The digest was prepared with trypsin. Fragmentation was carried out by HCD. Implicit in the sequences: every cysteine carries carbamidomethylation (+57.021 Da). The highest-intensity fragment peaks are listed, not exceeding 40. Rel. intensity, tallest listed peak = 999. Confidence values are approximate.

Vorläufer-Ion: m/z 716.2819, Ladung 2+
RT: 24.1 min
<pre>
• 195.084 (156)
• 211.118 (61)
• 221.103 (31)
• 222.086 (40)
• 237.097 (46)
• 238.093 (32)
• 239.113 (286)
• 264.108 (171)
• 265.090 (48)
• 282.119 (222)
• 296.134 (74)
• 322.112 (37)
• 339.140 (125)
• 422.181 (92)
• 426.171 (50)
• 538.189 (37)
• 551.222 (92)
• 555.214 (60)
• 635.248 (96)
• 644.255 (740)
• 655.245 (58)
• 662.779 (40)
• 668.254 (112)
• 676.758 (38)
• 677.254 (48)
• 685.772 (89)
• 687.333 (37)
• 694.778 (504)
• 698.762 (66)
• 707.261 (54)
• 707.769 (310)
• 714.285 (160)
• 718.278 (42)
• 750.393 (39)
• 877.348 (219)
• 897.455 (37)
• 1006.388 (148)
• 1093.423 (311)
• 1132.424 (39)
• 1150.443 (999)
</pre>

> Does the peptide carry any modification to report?
Yep: carbamylation on the N-terminus.

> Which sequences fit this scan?
[+43.0058]-THGSEYYECSR
Conf.: 99%

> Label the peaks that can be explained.
m/z 264.108: b2-H2O
m/z 282.119: b2
m/z 339.140: b3
m/z 422.181: y3
m/z 426.171: b4
m/z 551.222: y4
m/z 555.214: b5
m/z 635.248: y10-H2O(2+)
m/z 644.255: y10(2+)
m/z 707.769: prec-NH3(2+)
m/z 714.285: y5
m/z 718.278: b6
m/z 877.348: y6
m/z 1006.388: y7
m/z 1093.423: y8
m/z 1132.424: y9-H2O
m/z 1150.443: y9

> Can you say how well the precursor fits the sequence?
Calculated m/z: 716.2833; error: -2.0 ppm.

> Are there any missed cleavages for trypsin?
Zero.